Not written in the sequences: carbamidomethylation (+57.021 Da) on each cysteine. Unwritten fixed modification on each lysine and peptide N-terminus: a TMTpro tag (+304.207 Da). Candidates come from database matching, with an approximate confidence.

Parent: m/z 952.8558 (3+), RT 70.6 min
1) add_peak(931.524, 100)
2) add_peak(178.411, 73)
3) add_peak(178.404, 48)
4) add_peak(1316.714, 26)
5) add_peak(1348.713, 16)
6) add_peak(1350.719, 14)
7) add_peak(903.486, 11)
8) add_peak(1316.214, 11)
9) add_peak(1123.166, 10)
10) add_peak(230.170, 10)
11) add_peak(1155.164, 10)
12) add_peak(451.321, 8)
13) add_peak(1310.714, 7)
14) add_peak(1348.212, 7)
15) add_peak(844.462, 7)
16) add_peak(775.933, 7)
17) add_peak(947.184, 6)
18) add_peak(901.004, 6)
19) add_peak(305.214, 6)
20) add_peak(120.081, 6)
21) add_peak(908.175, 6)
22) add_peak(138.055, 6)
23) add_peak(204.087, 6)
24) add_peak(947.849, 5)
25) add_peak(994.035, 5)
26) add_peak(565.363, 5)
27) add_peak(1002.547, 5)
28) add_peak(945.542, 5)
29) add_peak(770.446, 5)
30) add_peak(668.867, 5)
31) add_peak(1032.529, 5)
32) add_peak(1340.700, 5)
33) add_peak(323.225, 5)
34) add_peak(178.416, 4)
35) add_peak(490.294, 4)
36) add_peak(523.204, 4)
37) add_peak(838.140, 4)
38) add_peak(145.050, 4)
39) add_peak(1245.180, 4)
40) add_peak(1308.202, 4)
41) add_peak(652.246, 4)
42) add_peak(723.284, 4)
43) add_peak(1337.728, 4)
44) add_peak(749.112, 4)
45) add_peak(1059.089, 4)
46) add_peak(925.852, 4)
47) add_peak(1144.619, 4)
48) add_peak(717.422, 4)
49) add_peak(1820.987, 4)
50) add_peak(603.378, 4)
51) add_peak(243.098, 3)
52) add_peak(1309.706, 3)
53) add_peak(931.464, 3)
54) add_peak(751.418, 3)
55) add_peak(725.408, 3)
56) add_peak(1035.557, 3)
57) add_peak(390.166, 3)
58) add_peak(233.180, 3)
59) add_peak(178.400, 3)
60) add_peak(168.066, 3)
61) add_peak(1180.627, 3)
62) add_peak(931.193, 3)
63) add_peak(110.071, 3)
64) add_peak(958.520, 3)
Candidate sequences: {"GQLNADEISLRPAQSFLM[+15.9949]NK": "good"}
PTMs: oxidation on M18
Chemical formula: C112[13C]14H208N30[15N]4O38S
Bonds covered: 8 of 19
From protein: Eukaryotic translation initiation factor 4 gamma 2 (EIF4G2, P78344)
Position in protein: 465-484
Organism: Homo sapiens
Fragment matches: 120.08: imm(F), 305.21: intact tag, 451.32: y1, 490.29: b2, 565.36: y2, 603.38: b3, 717.42: b4, 751.42: b11²⁺, 770.45: b5-H2O, 903.49: b6, 931.52: prec-CH4SO³⁺, 947.18: prec-NH3³⁺, 1032.53: b7, 1337.73: y9-H2O

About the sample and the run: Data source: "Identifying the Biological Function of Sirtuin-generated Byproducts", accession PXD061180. The sample derives from Homo sapiens. Recorded for this sample: strain: HCT116; material: cell lysate; extract: soluble fraction after 48-58 °C heat gradient; multiplexed treatments: water control, O-acetyl-ADP-ribose, ADP-ribose, nicotinamide, NAD, AMP (1 mM each). Proteins were cut into peptides with trypsin. Mass spectrometer: Orbitrap Fusion Lumos. Fragmentation method: HCD.